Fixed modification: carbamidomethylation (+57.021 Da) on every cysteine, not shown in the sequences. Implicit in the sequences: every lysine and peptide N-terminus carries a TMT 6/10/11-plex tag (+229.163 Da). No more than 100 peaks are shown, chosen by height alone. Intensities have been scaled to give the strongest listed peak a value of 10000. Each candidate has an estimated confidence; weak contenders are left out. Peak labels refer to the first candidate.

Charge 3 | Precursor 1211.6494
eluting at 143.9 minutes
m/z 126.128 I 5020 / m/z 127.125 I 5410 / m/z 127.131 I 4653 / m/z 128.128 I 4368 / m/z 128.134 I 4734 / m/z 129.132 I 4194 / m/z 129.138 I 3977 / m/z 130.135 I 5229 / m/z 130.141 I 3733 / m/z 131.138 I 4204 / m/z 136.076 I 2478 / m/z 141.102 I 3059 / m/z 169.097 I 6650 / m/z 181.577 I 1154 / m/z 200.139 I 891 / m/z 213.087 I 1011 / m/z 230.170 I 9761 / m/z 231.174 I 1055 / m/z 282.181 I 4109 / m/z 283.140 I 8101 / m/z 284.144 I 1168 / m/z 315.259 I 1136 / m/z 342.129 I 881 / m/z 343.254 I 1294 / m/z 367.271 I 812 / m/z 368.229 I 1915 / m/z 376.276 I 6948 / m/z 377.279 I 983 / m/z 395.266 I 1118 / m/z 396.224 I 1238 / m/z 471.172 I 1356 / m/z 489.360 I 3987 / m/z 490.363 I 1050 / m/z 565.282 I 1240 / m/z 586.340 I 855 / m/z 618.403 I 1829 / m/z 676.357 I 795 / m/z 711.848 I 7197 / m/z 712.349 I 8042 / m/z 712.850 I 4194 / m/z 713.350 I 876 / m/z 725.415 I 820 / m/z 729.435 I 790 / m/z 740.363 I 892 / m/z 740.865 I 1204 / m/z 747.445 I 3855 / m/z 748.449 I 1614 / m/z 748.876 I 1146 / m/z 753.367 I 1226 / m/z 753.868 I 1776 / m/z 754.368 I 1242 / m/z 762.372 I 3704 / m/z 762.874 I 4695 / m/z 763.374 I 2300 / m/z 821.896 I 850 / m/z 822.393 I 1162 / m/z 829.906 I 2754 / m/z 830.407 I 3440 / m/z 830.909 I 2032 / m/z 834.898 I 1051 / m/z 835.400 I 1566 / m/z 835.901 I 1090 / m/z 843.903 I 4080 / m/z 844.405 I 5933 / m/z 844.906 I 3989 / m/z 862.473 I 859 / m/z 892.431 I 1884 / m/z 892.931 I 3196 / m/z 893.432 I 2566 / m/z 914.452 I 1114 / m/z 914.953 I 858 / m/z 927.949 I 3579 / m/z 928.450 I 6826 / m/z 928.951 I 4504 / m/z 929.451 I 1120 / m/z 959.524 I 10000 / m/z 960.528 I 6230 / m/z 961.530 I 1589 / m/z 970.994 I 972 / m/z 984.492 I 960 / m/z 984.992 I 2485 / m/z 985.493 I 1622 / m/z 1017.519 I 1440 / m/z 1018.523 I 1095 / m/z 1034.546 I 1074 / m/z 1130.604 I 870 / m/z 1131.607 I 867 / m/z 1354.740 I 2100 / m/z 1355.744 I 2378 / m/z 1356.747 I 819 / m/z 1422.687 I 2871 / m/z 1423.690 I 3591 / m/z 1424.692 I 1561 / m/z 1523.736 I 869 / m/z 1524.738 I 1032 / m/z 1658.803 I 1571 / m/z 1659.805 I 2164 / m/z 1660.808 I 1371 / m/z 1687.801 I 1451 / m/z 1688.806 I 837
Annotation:
y1 +K: 376.276
y2 +L: 489.360
y3 +E: 618.403
y4 +E: 747.445
y5 +D: 862.473
y6 +P: 959.524
y10: 1354.740
b1 +I: 343.254
b3 +NE: 586.340
b6 +RYE: 1034.546
b9 +LCD: 1422.687
b9++: 711.848
b10 +T: 1523.736
b10++: 762.372
b11++ +Y: 843.903
b12++ +P: 892.431
b13++ +A: 927.949
b14++ +L: 984.492
y4-H2O: 729.435
b4-NH3: 725.415
b6-NH3: 1017.519
b7-NH3: 1130.604
b10-H2O++: 753.367
b11-H2O++: 834.898
a1: 315.259
PA-CO internal: 141.102
PA internal: 169.097
PD internal: 213.087
PAL internal: 282.181
PAN internal: 283.140
PDE internal: 342.129
PALL internal: 395.266
PANI internal: 396.224
PDEE internal: 471.172
imm Y: 136.076
whole tag: 230.170
reporter ion: 126.128
reporter ion: 127.125
reporter ion: 127.131
reporter ion: 128.128
reporter ion: 128.134
reporter ion: 129.132
reporter ion: 129.138
reporter ion: 130.135
reporter ion: 130.141
reporter ion: 131.138
whole tag isotope: 231.174
PAN internal isotope: 284.144
y1 isotope: 377.279
y2 isotope: 490.363
b9++ isotope: 712.349
b9++ 2nd isotope: 712.850
b9++ 3rd isotope: 713.350
y4 isotope: 748.449
b10-H2O++ isotope: 753.868
b10-H2O++ 2nd isotope: 754.368
b10++ isotope: 762.874
b10++ 2nd isotope: 763.374
b11-H2O++ isotope: 835.400
b11-H2O++ 2nd isotope: 835.901
b11++ isotope: 844.405
b11++ 2nd isotope: 844.906
b12++ isotope: 892.931
b12++ 2nd isotope: 893.432
b13++ isotope: 928.450
b13++ 2nd isotope: 928.951
b13++ 3rd isotope: 929.451
y6 isotope: 960.528
y6 2nd isotope: 961.530
b6-NH3 isotope: 1018.523
b7-NH3 isotope: 1131.607
y10 isotope: 1355.744
y10 2nd isotope: 1356.747
b9 isotope: 1423.690
b9 2nd isotope: 1424.692
b10 isotope: 1524.738
Top candidate: INERYELCDTYPALLVVPANIPDEELK, probability 99%
Modifications: only the fixed ones
Theoretical neutral mass: 3631.9213 Da
Bonds covered: 16 of 26
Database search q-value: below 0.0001
Observed mass: 3631.926 Da
Residues whose order the peaks leave open: N2-E3, R4-E6, L7-D9, L15-V17, P18-I21

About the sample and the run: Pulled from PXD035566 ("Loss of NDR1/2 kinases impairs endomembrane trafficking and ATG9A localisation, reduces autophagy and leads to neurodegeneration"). Species: Mus musculus. Experimental condition: strain: C57BL/6J background; material: hippocampus; time: postnatal day 20; extract: total proteome (phospho-enrichment flow-through), high-pH reversed-phase fraction; tmt mix: 5 control and 5 Ndr1/2 double knockout hippocampi; fraction: high-pH fraction 4. Proteolysis was carried out with trypsin. Instrument used: Orbitrap Eclipse. Fragmentation used: HCD.